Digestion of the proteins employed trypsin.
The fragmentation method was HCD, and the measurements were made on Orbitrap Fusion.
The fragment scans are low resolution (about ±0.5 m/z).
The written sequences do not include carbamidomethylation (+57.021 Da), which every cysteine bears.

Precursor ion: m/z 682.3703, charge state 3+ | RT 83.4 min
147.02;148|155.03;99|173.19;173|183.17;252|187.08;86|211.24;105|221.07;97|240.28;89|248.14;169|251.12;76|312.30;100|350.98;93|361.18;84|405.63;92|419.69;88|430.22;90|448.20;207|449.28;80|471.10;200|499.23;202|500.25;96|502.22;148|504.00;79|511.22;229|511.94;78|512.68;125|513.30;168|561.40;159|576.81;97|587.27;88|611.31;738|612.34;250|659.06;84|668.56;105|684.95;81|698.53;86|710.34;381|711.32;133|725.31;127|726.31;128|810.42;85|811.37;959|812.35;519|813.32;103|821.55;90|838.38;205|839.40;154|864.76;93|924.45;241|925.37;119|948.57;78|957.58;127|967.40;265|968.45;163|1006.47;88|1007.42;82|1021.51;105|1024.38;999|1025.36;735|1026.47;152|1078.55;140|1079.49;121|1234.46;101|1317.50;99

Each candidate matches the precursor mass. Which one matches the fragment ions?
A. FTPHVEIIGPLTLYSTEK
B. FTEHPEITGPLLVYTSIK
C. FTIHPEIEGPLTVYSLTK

Answer: C
Compare the matched b and y ions: 4 for A, 6 for B and 21 for C.

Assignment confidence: 99%
Annotated peaks:
147.02: y1
248.14: y2
361.18: y3
448.20: y4
611.31: y5
710.34: y6
811.37: y7
924.45: y8
1021.51: y9
511.22: y9^2
1078.55: y10
499.23: b4
838.38: b7
419.69: b7^2
967.40: b8
1024.38: b9
512.68: b9^2
561.40: b10^2
1234.46: b11
668.56: b12^2
430.22: y4-H2O
1006.47: b9-H2O
221.07: a2
810.42: a7
725.31: b6 or y13^2
449.28: y4 13C
612.34: y5 13C
711.32: y6 13C
812.35: y7 13C
925.37: y8 13C
968.45: b8 13C
1025.36: b9 13C
1079.49: y10 13C